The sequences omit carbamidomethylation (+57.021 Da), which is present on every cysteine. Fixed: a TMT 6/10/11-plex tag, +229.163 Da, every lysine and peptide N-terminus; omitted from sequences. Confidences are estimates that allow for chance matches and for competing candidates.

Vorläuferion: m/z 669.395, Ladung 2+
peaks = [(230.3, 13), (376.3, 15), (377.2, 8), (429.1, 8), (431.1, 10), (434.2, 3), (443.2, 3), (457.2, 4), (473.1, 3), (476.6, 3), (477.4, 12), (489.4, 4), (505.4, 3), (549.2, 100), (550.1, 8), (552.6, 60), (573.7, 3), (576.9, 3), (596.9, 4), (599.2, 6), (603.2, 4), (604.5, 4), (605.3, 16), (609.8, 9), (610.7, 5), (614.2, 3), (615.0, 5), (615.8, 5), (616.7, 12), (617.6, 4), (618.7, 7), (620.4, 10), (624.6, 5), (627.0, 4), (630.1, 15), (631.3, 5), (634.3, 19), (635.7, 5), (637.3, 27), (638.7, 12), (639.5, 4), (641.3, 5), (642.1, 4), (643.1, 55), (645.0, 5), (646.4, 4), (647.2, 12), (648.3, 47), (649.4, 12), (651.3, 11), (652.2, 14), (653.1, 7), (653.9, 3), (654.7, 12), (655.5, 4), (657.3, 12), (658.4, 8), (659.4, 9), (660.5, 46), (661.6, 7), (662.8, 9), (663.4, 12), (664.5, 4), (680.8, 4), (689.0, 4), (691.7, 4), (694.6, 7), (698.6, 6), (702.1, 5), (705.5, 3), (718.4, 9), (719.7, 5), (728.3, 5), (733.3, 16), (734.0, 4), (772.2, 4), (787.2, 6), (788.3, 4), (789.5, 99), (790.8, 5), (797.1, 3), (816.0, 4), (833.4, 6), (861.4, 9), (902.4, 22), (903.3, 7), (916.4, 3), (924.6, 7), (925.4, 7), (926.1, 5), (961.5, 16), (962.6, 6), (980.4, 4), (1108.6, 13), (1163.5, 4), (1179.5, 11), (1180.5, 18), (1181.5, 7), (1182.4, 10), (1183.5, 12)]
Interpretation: FGDAIQTK [almost certain, 99%]
Formula: C55[13C]8H102N12[15N]2O17
Calculated mass: 1336.7756 Da
Explained intensity: 33%
Backbone bonds with an ion: 7 of 7
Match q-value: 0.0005
Taxon: Mus musculus
Precursor neutral mass: 1336.775 Da
Fragment assignments: 376.3 -> y1; 377.2 -> b1; 434.2 -> b2; 477.4 -> y2; 549.2 -> b3; 550.1 -> b3 M+1; 605.3 -> y3; 620.4 -> b4; 660.5 -> p-H2O²⁺; 718.4 -> y4; 733.3 -> b5; 789.5 -> y5; 861.4 -> b6; 961.5 -> y7

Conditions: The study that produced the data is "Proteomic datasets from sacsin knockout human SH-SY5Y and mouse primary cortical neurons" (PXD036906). organism=Mus musculus. Digestion protease: trypsin. Fragmentation: CID. Fragment masses are of low resolution, good to about 0.5 m/z.